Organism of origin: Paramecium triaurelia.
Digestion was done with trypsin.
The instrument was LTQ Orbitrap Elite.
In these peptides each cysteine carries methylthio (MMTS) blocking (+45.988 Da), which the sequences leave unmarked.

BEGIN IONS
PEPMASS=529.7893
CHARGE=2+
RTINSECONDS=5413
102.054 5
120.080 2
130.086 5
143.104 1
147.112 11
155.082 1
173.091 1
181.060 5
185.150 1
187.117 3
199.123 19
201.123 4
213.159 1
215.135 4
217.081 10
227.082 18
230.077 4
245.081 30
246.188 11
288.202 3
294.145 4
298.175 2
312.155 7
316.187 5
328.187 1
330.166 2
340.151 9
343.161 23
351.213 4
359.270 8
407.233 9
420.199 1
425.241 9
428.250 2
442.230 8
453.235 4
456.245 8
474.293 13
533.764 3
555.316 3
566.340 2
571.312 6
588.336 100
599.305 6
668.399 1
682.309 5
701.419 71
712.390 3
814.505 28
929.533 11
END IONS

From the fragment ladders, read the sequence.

A neutral mass of 1057.564 Da follows from the precursor at m/z 529.7893 with charge 2+.

In the y series, reading runs from the C-terminus and begins at water plus a proton (19.018):
y1 147.112: +128.094 = K
y3 359.270: +212.158 = a gap that may be L/I + V (this step gives no order)
y4 474.293: +115.023 = D
y5 588.336: +114.043 = N
y6 701.419: +113.083 = L/I
y7 814.505: +113.086 = L/I
y8 929.533: +115.028 = D
Subtract the last y ion from the whole peptide (MH+): 129.04 = E

Reading, N- to C-terminus: EDLLND<gap 212.158>K (unresolved stretches are given as masses). Any L could be I.

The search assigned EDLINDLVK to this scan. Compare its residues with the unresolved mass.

The gap of 212.158 is LV, calculated 212.152.
Calculated mass 1057.566 Da; observed 1057.564 Da.

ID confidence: 99%
Peak labels: a1 102.05, y1-NH3 130.09, y1 147.11, int. LV 213.16, a2 217.08, int. ND 230.08, int. DLV 328.19, a3 330.17, b3-H2O 340.15, int. IND 343.16, y6(2+) 351.21, y3 359.27, int. NDLV 442.23, b4-H2O 453.24, int. DLIN 456.25, y4 474.29, y5-NH3 571.31, y5 588.34, b6-H2O 682.31, y6 701.42, y7 814.51, y8 929.53